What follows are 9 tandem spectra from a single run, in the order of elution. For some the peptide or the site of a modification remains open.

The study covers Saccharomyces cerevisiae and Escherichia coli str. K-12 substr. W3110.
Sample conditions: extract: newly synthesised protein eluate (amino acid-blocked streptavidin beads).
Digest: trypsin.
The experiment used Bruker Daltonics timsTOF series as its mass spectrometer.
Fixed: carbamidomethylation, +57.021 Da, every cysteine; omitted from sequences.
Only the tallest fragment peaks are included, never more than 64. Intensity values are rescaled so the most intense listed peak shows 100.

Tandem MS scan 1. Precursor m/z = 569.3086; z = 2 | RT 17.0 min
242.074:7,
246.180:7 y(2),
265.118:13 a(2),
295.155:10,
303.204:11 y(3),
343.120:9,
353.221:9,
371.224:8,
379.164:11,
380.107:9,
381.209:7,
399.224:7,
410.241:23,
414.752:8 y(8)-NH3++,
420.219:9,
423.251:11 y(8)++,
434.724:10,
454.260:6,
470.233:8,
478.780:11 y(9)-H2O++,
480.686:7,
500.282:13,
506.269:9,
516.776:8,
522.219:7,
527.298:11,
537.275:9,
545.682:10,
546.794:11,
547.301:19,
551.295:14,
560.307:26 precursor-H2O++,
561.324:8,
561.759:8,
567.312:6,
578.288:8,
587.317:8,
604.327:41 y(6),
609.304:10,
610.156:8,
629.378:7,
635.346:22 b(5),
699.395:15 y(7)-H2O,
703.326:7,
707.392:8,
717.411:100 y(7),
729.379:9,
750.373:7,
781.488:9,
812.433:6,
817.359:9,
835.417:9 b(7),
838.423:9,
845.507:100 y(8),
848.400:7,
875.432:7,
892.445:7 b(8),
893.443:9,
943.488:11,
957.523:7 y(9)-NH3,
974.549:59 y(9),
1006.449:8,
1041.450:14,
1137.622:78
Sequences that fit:
1. YEKLTAEGVK [99%]
Calculated monoisotopic mass: 1136.6077 Da; Precursor error: -4.5 ppm; Protein match: Transketolase 1 (tktA, P27302); Cleavage: one end was not made by the enzyme

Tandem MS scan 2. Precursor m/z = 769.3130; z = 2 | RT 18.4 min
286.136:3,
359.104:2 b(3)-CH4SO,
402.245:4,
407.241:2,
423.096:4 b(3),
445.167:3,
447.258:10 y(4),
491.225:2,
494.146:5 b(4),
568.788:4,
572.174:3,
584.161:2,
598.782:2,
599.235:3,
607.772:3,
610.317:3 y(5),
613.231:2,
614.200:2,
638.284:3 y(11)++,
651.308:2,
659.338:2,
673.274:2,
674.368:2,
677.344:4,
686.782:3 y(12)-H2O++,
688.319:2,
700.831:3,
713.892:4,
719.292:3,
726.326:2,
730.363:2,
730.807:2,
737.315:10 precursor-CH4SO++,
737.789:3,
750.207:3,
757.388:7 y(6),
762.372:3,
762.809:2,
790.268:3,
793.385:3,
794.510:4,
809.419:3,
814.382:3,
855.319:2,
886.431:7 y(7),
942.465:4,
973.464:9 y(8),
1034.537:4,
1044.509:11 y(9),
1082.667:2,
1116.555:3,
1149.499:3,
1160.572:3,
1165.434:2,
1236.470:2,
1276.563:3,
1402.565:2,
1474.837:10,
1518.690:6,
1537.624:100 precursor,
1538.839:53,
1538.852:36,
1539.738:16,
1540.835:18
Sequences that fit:
1. M[Oxidation]DCAASEFYKDGK [90%]
Calculated monoisotopic mass: 1536.6225 Da; Precursor error: -7.2 ppm; Protein match: Enolase (eno, P0A6Q1); Cleavage: one end was not made by the enzyme

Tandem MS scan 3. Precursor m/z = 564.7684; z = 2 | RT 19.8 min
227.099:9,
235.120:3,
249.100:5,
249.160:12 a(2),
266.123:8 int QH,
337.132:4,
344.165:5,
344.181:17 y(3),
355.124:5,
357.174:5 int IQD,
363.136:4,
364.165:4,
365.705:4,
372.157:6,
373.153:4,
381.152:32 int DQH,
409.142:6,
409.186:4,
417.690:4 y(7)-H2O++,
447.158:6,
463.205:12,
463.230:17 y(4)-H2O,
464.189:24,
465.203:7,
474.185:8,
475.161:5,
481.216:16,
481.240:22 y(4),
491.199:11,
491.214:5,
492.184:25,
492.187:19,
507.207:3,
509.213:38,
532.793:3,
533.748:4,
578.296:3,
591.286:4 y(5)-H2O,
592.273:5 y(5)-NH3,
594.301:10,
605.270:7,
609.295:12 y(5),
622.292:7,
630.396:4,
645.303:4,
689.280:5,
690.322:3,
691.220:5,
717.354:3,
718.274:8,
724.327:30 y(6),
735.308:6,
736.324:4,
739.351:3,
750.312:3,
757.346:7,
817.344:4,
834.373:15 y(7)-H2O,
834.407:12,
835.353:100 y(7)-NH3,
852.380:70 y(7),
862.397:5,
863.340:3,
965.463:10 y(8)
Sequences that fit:
1. YIQDQHPEV [99%]
Calculated monoisotopic mass: 1127.5247 Da; Precursor error: -2.2 ppm; Protein match: ABC transporter arginine-binding protein 1 (artJ, P30860); Cleavage: one end was not made by the enzyme

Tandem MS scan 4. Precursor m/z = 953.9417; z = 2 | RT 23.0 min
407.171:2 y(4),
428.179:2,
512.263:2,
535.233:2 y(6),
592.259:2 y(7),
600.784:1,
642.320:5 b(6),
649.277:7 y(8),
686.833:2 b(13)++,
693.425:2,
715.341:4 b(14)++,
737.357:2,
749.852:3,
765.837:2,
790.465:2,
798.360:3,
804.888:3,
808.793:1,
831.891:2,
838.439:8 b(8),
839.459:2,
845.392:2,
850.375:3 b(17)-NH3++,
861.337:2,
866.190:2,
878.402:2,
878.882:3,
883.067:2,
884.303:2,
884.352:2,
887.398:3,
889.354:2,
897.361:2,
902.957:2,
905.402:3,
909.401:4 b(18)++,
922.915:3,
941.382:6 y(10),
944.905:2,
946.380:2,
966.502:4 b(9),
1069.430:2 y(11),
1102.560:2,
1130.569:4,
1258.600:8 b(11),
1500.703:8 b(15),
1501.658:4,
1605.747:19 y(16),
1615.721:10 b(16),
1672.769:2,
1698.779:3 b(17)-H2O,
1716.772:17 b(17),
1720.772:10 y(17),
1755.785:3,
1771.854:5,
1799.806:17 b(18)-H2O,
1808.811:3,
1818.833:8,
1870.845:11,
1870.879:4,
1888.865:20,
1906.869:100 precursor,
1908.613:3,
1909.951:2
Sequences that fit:
1. SVDPSRPVQYEGGGADTTA [99%]
Calculated monoisotopic mass: 1905.8704 Da; Precursor error: -0.8 ppm; Protein match: Beta-galactosidase (lacZ, P00722); Cleavage: one end was not made by the enzyme

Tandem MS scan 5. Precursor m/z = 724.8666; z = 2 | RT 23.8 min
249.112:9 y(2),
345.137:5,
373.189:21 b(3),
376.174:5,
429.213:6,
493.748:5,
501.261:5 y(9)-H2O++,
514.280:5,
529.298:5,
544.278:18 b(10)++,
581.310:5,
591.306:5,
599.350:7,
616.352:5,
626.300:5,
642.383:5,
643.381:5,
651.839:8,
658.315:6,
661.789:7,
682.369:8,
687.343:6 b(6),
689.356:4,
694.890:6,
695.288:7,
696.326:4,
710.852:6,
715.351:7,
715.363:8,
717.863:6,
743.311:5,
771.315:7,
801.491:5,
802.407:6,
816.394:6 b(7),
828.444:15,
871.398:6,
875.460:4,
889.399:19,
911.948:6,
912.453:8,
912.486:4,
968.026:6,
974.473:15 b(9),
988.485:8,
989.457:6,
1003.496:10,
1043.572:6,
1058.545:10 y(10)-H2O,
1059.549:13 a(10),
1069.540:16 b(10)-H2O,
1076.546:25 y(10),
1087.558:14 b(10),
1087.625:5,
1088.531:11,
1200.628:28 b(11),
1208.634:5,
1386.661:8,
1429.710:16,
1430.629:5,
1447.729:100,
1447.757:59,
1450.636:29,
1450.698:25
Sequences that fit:
1. [Carbamyl]-VVMGEKEGTLITE [75%]

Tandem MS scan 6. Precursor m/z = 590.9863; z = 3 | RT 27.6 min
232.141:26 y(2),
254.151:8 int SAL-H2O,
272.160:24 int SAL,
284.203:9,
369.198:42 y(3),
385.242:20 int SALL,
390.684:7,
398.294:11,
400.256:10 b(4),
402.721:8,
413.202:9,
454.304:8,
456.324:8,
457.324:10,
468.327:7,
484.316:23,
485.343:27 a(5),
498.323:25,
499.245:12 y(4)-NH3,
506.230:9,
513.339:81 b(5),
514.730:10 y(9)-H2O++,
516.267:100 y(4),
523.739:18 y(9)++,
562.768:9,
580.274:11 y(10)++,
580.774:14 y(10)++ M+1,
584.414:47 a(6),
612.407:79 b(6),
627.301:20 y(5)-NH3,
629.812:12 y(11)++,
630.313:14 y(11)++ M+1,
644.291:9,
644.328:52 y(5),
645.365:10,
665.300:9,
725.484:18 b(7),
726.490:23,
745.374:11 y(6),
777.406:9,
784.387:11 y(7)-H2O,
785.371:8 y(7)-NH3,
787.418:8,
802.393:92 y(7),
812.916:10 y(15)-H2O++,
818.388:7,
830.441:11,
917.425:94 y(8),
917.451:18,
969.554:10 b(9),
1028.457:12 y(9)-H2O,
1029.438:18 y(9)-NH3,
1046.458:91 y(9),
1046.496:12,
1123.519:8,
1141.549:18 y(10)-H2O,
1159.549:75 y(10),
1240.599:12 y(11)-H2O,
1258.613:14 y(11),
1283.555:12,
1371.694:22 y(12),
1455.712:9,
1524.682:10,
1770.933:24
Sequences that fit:
1. KSALLVLEDGTQFHGR [99%]
Calculated monoisotopic mass: 1769.9424 Da; Precursor error: -3.0 ppm; Protein match: Carbamoyl phosphate synthase small chain (carA, P0A6F2); Cleavage: one end was not made by the enzyme

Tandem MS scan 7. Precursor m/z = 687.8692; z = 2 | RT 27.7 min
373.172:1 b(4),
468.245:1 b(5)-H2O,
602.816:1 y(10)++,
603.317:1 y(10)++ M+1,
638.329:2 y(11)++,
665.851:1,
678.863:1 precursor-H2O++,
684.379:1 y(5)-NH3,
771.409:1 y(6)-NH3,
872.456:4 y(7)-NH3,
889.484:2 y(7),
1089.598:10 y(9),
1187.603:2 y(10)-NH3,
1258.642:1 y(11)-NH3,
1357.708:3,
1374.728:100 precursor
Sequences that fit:
1. VADSITSQLERR [90%]
Calculated monoisotopic mass: 1373.7263 Da; Precursor error: -1.8 ppm; Protein match: Small ribosomal subunit protein uS3 (rpsC, P0A7V5); Cleavage: one end was not made by the enzyme

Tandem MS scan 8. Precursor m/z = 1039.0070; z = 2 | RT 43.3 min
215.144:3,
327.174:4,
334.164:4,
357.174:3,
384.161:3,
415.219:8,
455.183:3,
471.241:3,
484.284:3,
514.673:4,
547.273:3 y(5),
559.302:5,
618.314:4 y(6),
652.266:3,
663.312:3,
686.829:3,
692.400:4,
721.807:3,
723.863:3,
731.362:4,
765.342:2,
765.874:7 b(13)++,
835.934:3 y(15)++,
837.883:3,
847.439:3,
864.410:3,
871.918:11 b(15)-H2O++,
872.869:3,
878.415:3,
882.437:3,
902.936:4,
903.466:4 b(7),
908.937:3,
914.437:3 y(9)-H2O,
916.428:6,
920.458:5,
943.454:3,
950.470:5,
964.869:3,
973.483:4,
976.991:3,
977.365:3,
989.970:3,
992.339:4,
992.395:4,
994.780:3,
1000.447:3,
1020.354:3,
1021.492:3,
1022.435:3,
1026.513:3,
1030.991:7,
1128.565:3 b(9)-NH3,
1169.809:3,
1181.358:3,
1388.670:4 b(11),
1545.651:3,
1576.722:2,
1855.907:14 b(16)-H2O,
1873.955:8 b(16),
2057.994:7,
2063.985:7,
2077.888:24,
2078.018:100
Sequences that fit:
1. YQDLIRNELNEAAETLAN [60%]

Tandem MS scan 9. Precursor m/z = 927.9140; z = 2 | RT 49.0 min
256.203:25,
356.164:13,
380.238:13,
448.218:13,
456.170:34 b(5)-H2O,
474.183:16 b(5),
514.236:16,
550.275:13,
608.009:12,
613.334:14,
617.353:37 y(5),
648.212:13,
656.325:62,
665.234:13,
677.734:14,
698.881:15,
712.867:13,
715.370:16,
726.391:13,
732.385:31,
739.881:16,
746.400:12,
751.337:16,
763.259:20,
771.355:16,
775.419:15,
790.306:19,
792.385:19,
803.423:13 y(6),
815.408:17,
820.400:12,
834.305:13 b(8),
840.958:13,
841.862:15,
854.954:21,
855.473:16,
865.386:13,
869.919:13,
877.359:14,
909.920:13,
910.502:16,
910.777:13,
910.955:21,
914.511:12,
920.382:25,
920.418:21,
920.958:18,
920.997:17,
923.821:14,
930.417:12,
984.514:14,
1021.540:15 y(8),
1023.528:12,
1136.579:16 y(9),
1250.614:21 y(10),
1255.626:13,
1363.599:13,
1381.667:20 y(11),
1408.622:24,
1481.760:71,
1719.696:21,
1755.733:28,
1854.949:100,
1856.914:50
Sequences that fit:
1. ADSEAMNDAFWDELLK [90%]
Calculated monoisotopic mass: 1853.8142 Da; Precursor error: -0.4 ppm; Protein match: Isoleucine--tRNA ligase (ileS, Q8XA49); Cleavage: one end was not made by the enzyme